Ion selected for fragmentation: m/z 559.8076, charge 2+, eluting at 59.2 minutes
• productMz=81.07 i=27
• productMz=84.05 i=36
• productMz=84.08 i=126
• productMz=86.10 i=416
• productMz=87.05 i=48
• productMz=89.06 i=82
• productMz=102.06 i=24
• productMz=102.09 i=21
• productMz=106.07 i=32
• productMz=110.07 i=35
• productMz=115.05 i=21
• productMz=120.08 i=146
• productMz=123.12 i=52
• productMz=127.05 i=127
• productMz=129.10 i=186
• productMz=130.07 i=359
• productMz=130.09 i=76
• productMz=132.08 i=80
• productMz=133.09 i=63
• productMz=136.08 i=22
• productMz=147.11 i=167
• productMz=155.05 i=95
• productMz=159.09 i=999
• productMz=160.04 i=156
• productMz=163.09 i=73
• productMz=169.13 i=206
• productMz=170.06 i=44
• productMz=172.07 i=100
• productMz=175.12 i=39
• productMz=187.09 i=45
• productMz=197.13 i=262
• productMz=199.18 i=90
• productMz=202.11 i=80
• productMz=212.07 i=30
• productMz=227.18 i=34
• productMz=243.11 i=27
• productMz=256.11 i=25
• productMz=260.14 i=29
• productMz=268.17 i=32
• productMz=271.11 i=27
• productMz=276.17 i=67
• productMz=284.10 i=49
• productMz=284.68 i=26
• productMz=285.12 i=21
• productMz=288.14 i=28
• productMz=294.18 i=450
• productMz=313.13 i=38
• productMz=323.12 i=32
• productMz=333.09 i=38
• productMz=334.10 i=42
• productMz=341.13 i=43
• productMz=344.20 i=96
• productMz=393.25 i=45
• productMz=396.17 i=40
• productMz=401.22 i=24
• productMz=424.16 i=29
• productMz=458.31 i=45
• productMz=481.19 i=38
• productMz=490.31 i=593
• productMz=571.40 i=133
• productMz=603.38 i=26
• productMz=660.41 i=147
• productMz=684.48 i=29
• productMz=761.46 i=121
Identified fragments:
| m/z | ion |
|---|---|
| 147.11 | y(1) +K |
| 294.18 | y(2) +F |
| 393.25 | y(3) +V |
| 490.31 | y(4) +P |
| 603.38 | y(5) +I |
| 660.41 | y(6) +G |
| 761.46 | y(7) +T |
| 172.07 | b(2) +GN |
| 129.10 | y(1)-H2O |
| 130.09 | y(1)-NH3 |
| 276.17 | y(2)-H2O |
| 155.05 | b(2)-NH3 |
| 341.13 | b(3)-NH3 |
| 169.13 | int. PV-CO |
| 197.13 | int. PV |
| 260.14 | int. WT-CO |
| 268.17 | int. GIP |
| 288.14 | int. WT |
| 344.20 | int. PVF |
| 84.08 | imm K-NH3 |
| 86.10 | imm L/I |
| 120.08 | imm F |
| 159.09 | imm W |
Matches:
1. GNWTGIPVFK, very strong
Monoisotopic mass: 1117.5920 Da
Error: +7.7 ppm
Matched intensity: 66%
Bonds covered: 8 of 9
Peptide ends: one end was not made by the enzyme

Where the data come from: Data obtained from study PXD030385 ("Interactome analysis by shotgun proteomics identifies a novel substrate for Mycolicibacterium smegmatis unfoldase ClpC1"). The sample is from Mycolicibacterium smegmatis MC2 155. Sample conditions: strain: MC2155; treatment: anti-FLAG co-immunoprecipitation. Enzyme: trypsin. These spectra were measured on Q Exactive.